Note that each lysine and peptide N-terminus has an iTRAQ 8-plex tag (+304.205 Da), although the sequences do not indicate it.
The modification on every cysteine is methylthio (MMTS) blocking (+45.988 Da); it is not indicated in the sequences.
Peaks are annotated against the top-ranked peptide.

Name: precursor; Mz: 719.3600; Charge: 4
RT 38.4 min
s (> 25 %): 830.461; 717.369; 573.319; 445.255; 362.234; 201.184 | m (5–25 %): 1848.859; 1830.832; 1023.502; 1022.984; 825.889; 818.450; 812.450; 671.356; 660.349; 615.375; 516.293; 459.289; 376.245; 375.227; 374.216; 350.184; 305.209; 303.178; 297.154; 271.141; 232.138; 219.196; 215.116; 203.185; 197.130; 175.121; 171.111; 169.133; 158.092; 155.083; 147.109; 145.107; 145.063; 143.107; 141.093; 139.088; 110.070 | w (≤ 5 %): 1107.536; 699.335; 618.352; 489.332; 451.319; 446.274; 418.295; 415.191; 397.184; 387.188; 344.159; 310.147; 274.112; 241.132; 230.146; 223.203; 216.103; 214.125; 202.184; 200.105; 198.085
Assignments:
717.369	y9
362.234	b1
445.255	y5
830.461	y10
573.319	y7
374.216	y4
671.356	b4
169.133	internal-PV-28
516.293	y6
660.349	y8
197.130	internal-PV
1830.832	b14-18
175.121	y1
1848.859	b14
303.178	y3
232.138	y2
158.092	y1-17
350.184	y9-18^2+
818.450	b5
1022.984	b16^2+
215.116	y2-17
812.450	y10-18
271.141	internal-GAAA
459.289	b2
145.063	internal-GS
825.889	b12^2+
1107.536	b8
200.105	internal-GAA
Match: GPPDFSSDEEREPTPVLGSGAAAAGR, 0.99
Molecular formula: C115[13C]7H192N35[15N]O44 | Monoisotopic mass: 2873.4098 Da | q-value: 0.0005

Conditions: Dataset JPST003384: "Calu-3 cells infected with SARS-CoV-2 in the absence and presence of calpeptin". Sample species: Homo sapiens. Sample conditions: strain: Calu-3; material: cells. The protein sample was treated with trypsin for digestion. Spectra from TripleTOF 5600.